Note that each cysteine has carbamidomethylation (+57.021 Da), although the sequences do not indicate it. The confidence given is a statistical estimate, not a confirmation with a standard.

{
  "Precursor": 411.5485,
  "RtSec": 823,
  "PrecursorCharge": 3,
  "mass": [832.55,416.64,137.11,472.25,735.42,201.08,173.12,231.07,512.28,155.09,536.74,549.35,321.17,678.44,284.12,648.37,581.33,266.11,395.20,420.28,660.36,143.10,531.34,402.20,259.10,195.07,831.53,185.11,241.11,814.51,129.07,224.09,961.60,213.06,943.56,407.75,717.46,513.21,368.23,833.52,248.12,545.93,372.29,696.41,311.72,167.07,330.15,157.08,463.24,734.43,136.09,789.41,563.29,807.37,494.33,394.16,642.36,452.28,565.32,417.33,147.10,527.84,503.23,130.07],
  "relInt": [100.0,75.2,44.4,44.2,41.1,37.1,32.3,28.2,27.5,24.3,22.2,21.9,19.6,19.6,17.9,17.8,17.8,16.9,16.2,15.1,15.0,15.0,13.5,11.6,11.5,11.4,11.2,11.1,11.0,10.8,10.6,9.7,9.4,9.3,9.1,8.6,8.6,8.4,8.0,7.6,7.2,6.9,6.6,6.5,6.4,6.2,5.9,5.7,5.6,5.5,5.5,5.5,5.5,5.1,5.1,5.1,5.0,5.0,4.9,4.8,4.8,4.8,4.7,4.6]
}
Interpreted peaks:
155.09  y1 +K(+8)
284.12  y2 +E
512.28  y4 +VE
648.37  y5 +K(+8)
735.42  y6 +S
368.23  y6 2+
832.55  y7 +P
416.64  y7 2+
961.60  y8 +E
545.93  y9 2+ +E
581.33  y10 2+ +A
143.10  b2 +AA
201.08  b4 2+ +EE
137.11  y1-H2O
266.11  y2-H2O
395.20  y3-H2O
494.33  y4-H2O
407.75  y7-H2O 2+
472.25  y8-H2O 2+
536.74  y9-H2O 2+
402.20  b8-NH3 2+ or b8-H2O 2+
513.21  y4 M+1
833.52  y7 M+1
Proposed sequence: AAEEPSK(+8)VEEK(+8)
Certainty: almost certain, 99%
Chemical formula: C39[13C]12H85N9[15N]4O21; Theoretical neutral mass: 1231.6267 Da; Intensity explained: 59%; Protein: Myristoylated alanine-rich C-kinase substrate (MARCKS, P29966); Species: Homo sapiens; Measured neutral mass: 1231.624 Da; Residues whose order the peaks leave open: V8-E9

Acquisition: The sample is from Homo sapiens. Protein digestion was performed with trypsin. Run on Orbitrap Ascend, fragmented with HCD. The fragment scans are low resolution (about ±0.5 m/z).